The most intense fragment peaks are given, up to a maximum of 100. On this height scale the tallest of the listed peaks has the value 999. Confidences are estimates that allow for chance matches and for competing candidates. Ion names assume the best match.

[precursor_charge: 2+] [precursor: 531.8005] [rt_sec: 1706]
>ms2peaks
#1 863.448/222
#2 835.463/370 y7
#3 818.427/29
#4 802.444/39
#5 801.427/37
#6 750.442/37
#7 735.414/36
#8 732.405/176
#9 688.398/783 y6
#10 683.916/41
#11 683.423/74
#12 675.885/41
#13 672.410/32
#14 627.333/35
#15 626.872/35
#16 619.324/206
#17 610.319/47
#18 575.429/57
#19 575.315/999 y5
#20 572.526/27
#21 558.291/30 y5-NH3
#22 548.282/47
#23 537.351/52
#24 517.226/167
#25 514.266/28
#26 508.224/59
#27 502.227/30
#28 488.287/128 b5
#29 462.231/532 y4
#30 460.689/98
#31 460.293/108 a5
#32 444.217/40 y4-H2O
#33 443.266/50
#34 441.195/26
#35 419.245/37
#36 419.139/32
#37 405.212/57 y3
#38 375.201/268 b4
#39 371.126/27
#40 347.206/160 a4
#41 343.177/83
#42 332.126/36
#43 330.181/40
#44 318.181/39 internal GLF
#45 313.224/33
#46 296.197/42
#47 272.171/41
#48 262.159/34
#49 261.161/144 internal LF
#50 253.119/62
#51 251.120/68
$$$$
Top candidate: GGLFIIGTER, 99%
Modified residues: none
Chemical formula: C48H79N13O14
Explained intensity: 62%
Protein: Protein translocase subunit SecA (secA, Q1D1H8)
Residues: 563-572

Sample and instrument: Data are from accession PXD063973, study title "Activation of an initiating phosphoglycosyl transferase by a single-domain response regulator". The sample was prepared from Myxococcus xanthus DK 1622. The sample: strain: DK1622 background; material: cells. Digestion enzyme: trypsin. For these measurements the instrument was Orbitrap Exploris 480 and fragmentation was done by HCD.